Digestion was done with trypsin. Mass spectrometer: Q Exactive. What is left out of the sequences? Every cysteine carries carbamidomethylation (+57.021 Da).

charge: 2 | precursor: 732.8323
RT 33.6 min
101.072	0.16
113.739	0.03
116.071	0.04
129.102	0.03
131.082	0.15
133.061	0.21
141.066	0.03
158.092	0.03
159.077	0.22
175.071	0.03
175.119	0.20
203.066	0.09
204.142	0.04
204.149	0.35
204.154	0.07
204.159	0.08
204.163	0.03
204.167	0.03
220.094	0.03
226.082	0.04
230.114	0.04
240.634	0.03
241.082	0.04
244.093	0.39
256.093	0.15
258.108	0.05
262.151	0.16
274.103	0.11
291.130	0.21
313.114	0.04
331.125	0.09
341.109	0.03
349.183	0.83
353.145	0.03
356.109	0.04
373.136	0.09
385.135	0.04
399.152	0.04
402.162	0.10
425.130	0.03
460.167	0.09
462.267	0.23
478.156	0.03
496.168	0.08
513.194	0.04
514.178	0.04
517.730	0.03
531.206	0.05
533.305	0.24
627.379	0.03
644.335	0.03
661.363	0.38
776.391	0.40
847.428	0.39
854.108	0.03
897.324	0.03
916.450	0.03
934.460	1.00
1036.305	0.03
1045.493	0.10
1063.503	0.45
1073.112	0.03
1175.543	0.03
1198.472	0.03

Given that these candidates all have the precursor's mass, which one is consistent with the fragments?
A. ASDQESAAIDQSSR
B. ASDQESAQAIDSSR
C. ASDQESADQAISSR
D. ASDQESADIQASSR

ASDQESADQAISSR, choice C.

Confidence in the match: very strong
Interpreted peaks:
y1	175.119
y2	262.151
y3	349.183
y4	462.267
y5	533.305
y6	661.363
y7	776.391
y8	847.428
y9	934.460
y10	1063.503
b2	159.077
b3	274.103
b4	402.162
b5	531.206
y1-NH3	158.092
y6-NH3	644.335
y9-H2O	916.450
y10-H2O	1045.493
b2-H2O	141.066
b3-H2O	256.093
b4-NH3	385.135
b5-H2O	513.194
b5-NH3	514.178
a2	131.082
internal SS	175.071
internal SD	203.066
internal QE-CO	230.114
internal DQ	244.093
internal QE	258.108
internal SDQ-H2O	313.114
internal SDQ	331.125
internal DQE	373.136
internal SDQE	460.167
imm Q	101.072